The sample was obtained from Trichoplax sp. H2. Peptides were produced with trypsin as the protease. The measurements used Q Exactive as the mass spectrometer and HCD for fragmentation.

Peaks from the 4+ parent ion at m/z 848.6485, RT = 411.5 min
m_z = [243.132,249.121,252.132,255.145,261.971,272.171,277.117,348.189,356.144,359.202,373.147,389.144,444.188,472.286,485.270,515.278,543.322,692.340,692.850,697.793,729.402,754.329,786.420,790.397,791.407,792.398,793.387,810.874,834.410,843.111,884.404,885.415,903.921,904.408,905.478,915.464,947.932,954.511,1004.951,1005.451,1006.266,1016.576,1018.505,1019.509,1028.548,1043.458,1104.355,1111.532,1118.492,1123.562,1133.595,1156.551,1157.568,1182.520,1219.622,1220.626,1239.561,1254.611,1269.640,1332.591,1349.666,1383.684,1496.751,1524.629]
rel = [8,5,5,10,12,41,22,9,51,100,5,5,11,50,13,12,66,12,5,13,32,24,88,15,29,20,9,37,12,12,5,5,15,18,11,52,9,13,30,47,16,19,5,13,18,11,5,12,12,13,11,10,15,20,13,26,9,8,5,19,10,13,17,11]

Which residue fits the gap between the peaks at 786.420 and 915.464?
The two peaks differ by 129.044; this matches glutamate (E), residue mass 129.043.

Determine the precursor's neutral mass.
3390.565 Da = 4 × (m/z − 1.00728).

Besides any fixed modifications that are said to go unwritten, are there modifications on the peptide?
Yes (carbamidomethylation on C11).

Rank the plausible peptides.
KQEVPHDGPMC(cam)DLLWSDPEEIEGWAISPR - almost certain

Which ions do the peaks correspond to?
| m/z | ion |
|---|---|
| 243.132 | internal EI |
| 255.145 | y(2)-NH3 |
| 272.171 | y(2) |
| 356.144 | internal PEE |
| 359.202 | y(3) |
| 373.147 | internal EGW |
| 389.144 | internal C(cam)DL |
| 444.188 | internal EGWA |
| 472.286 | y(4) |
| 485.270 | b(4) |
| 543.322 | y(5) |
| 692.340 | y(12)^2 |
| 697.793 | b(12)^2 |
| 729.402 | y(6) |
| 754.329 | b(13)^2 |
| 786.420 | y(7) |
| 810.874 | b(14)^2 |
| 834.410 | b(7) |
| 903.921 | b(15)^2 |
| 915.464 | y(8) |
| 1004.951 | b(17)^2 |
| 1005.451 | b(17)^2 iso1 |
| 1028.548 | y(9) |
| 1182.520 | b(20)^2 |
| 1383.684 | y(12) |

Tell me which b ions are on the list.
b4, b7, b12, b13, b14, b15, b17 and b20.

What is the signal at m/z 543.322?
For m/z 543.322, the assignment is y(5): the last 5 residues (AISPR), charge 1+.

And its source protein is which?
Serine/threonine-protein phosphatase (TRIADDRAFT_64151, B3S495, Trichoplax adhaerens), residues 183 to 211.